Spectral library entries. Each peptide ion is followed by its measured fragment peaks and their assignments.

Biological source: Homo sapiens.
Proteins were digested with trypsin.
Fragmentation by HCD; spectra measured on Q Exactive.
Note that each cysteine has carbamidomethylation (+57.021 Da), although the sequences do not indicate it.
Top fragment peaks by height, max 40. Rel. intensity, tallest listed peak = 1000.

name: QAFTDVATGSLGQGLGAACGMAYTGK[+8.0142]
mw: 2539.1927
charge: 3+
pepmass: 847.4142
peaks:
- Mz: 1094.487
  int: 1000
  ion: "y11"
- Mz: 313.196
  int: 798
  ion: "y3"
- Mz: 966.428
  int: 592
  ion: "y9"
- Mz: 476.261
  int: 588
  ion: "y4"
- Mz: 895.390
  int: 547
  ion: "y8"
- Mz: 735.360
  int: 540
  ion: "y7"
- Mz: 212.149
  int: 514
  ion: "y2"
- Mz: 547.298
  int: 484
  ion: "y5"
- Mz: 120.081
  int: 361
  ion: "F immonium"
- Mz: 200.103
  int: 354
  ion: "b2"
- Mz: 546.220
  int: 289
  ion: "b5-NH3"
- Mz: 1264.594
  int: 282
  ion: "y13"
- Mz: 186.088
  int: 267
  ion: "int. GQ"
- Mz: 1037.467
  int: 245
  ion: "y10"
- Mz: 347.172
  int: 245
  ion: "b3"
- Mz: 243.109
  int: 233
  ion: "int. GQG"
- Mz: 960.445
  int: 232
  ion: "b10-H2O"
- Mz: 662.316
  int: 223
  ion: "b6"
- Mz: 658.319
  int: 223
- Mz: 545.235
  int: 216
  ion: "b5-H2O"
- Mz: 733.353
  int: 208
  ion: "b7"
- Mz: 299.172
  int: 201
  ion: "int. LGQ"
- Mz: 645.293
  int: 198
  ion: "b6-NH3"
- Mz: 172.108
  int: 196
  ion: "a2"
- Mz: 101.072
  int: 192
  ion: "a1"
- Mz: 644.306
  int: 187
  ion: "b6-H2O"
- Mz: 171.113
  int: 179
  ion: "int. VA"
- Mz: 528.205
  int: 178
- Mz: 155.082
  int: 172
- Mz: 137.117
  int: 167
  ion: "y1-H2O"
- Mz: 155.128
  int: 150
  ion: "y1"
- Mz: 716.331
  int: 148
  ion: "b7-NH3"
- Mz: 715.342
  int: 147
  ion: "b7-H2O"
- Mz: 330.145
  int: 146
  ion: "b3-NH3"
- Mz: 678.339
  int: 136
  ion: "y6"
- Mz: 672.332
  int: 133
- Mz: 1207.571
  int: 128
  ion: "y12"
- Mz: 413.180
  int: 127
- Mz: 448.202
  int: 127
  ion: "y8²⁺"
- Mz: 667.325
  int: 127
Confidence: 90%

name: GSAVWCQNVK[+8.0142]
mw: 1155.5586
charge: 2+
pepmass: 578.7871
peaks:
- Mz: 198.088
  int: 1000
  ion: "b3-H2O"
- Mz: 842.409
  int: 980
  ion: "y6"
- Mz: 656.329
  int: 639
  ion: "y5"
- Mz: 216.099
  int: 534
  ion: "b3"
- Mz: 143.118
  int: 266
- Mz: 287.172
  int: 252
  ion: "a4"
- Mz: 159.092
  int: 222
  ion: "W immonium"
- Mz: 941.475
  int: 181
  ion: "y7"
- Mz: 153.066
  int: 149
- Mz: 413.197
  int: 134
  ion: "y6-NH3²⁺"
- Mz: 403.140
  int: 134
  ion: "int. CQN"
- Mz: 155.127
  int: 129
  ion: "y1"
- Mz: 496.299
  int: 120
  ion: "y4"
- Mz: 368.238
  int: 115
  ion: "y3"
- Mz: 421.709
  int: 106
  ion: "y6²⁺"
- Mz: 145.061
  int: 103
  ion: "b2"
- Mz: 688.284
  int: 103
- Mz: 137.104
  int: 102
- Mz: 347.117
  int: 98
  ion: "int. WC"
- Mz: 479.272
  int: 96
  ion: "y4-NH3"
- Mz: 315.167
  int: 94
  ion: "b4"
- Mz: 269.162
  int: 93
- Mz: 589.218
  int: 83
  ion: "int. WCQN"
- Mz: 117.066
  int: 78
  ion: "a2"
- Mz: 502.210
  int: 75
  ion: "int. CQNV"
- Mz: 289.097
  int: 66
  ion: "int. CQ"
- Mz: 258.162
  int: 61
- Mz: 167.056
  int: 60
- Mz: 137.117
  int: 60
  ion: "y1-H2O"
- Mz: 127.051
  int: 59
  ion: "b2-H2O"
- Mz: 1012.507
  int: 59
  ion: "y8"
- Mz: 895.454
  int: 58
- Mz: 639.302
  int: 57
  ion: "y5-NH3"
- Mz: 478.289
  int: 57
  ion: "y4-H2O"
- Mz: 127.087
  int: 54
- Mz: 671.260
  int: 50
- Mz: 475.005
  int: 49
- Mz: 101.072
  int: 48
  ion: "Q immonium"
- Mz: 660.290
  int: 47
- Mz: 170.060
  int: 47
Confidence: 99%

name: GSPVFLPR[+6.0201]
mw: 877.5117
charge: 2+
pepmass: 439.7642
peaks:
- Mz: 538.345
  int: 1000
  ion: "y4"
- Mz: 169.134
  int: 697
  ion: "int. PV-CO"
- Mz: 653.360
  int: 507
- Mz: 637.416
  int: 382
  ion: "y5"
- Mz: 199.181
  int: 363
- Mz: 197.129
  int: 245
  ion: "int. PV"
- Mz: 734.459
  int: 206
- Mz: 367.737
  int: 203
  ion: "y6²⁺"
- Mz: 120.081
  int: 185
  ion: "F immonium"
- Mz: 137.117
  int: 127
- Mz: 766.437
  int: 126
- Mz: 261.165
  int: 124
  ion: "y2-NH3"
- Mz: 391.277
  int: 119
  ion: "y3"
- Mz: 145.061
  int: 114
  ion: "b2"
- Mz: 490.296
  int: 110
- Mz: 136.076
  int: 107
- Mz: 278.192
  int: 92
  ion: "y2"
- Mz: 181.139
  int: 92
  ion: "y1"
- Mz: 425.265
  int: 88
- Mz: 167.020
  int: 78
- Mz: 510.291
  int: 77
- Mz: 227.177
  int: 75
- Mz: 173.130
  int: 74
- Mz: 157.134
  int: 70
- Mz: 117.066
  int: 69
  ion: "a2"
- Mz: 497.323
  int: 69
- Mz: 134.993
  int: 65
- Mz: 389.252
  int: 65
- Mz: 695.392
  int: 60
- Mz: 580.332
  int: 60
- Mz: 546.552
  int: 58
- Mz: 201.125
  int: 58
- Mz: 805.022
  int: 58
- Mz: 452.295
  int: 58
- Mz: 287.883
  int: 57
- Mz: 125.160
  int: 52
- Mz: 148.959
  int: 51
Confidence: 99%